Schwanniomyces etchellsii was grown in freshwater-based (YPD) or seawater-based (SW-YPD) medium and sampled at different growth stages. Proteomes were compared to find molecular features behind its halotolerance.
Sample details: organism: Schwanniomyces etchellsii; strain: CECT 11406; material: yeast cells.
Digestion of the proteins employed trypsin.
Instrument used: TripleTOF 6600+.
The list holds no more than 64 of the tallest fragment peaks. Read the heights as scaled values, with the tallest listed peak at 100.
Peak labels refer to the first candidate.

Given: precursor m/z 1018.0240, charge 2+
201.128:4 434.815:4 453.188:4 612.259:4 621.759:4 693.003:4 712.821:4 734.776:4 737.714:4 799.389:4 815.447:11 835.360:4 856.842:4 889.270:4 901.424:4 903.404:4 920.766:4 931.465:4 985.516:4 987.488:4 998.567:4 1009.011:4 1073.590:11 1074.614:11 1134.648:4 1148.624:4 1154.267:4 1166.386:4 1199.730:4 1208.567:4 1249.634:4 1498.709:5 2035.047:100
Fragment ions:
* 1134.65 = y10
* 1249.63 = y11 +D
* 901.42 = b8
* 1009.01 = parent-H2O^2+
* 2035.05 = parent
Assignment: KPGMTRDDLFNTNASIVR, tentative, 60%